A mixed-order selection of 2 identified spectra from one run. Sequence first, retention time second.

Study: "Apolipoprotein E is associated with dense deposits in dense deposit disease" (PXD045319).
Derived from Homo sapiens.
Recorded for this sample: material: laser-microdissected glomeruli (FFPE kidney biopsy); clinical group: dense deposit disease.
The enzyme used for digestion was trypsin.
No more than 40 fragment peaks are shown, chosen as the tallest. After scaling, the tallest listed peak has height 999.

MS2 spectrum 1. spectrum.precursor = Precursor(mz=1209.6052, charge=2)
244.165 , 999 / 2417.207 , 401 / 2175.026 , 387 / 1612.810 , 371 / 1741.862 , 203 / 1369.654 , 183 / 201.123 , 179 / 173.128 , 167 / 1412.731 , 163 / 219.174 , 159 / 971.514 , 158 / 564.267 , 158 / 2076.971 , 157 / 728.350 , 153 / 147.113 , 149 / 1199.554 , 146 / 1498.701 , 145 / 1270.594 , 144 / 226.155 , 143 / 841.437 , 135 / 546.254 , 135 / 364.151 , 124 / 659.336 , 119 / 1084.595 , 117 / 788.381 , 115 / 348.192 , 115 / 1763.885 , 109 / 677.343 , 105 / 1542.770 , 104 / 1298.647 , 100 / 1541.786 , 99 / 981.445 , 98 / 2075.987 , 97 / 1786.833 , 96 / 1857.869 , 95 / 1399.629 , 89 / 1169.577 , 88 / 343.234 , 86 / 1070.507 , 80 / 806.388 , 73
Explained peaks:
y1: 147.11
y2: 244.17
y3: 343.23
y9: 971.51
y10: 1084.60
y13: 1412.73
y14: 1541.79
y15: 1612.81
y16: 1741.86
b2: 201.12
b3: 348.19
b5: 564.27
b6: 677.34
b7: 806.39
b16: 1786.83
b17: 1857.87
b19: 2075.99
b20: 2175.03
y2-H2O: 226.16
b5-H2O: 546.25
b6-H2O: 659.34
b7-H2O: 788.38
a2: 173.13
int FTD: 364.15
Sequence: SLFTDLEAENDVLHCVAFAVPK
Confidence: 99%
Recorded at 85.9 min

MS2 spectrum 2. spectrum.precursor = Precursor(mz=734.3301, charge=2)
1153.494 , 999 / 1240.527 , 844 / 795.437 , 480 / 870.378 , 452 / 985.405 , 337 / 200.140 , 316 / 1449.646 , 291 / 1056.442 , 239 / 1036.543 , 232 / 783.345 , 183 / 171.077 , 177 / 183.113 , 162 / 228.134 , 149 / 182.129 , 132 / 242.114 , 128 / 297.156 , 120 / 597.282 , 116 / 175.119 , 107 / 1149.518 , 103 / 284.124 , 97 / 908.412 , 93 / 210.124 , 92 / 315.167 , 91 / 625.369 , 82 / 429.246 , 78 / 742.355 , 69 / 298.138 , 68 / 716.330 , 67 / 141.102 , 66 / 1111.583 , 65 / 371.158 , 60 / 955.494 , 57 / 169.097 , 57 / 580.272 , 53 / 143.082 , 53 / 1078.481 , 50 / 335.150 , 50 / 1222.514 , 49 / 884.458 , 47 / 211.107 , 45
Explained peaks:
y1: 175.12
y2: 335.15
y4: 597.28
y6: 783.35
y7: 870.38
y8: 985.41
y9: 1056.44
y10: 1153.49
y11: 1240.53
b2: 228.13
b3: 315.17
y11-H2O: 1222.51
b2-H2O: 210.12
b2-NH3: 211.11
b3-H2O: 297.16
b3-NH3: 298.14
b6-H2O: 580.27
a2: 200.14
int PA-CO: 141.10
int PA: 169.10
int PAD: 284.12
int SPAD: 371.16
Sequence: QVSPADSGEYVC[+57.0215]R
Confidence: 99%
Recorded at 26.3 min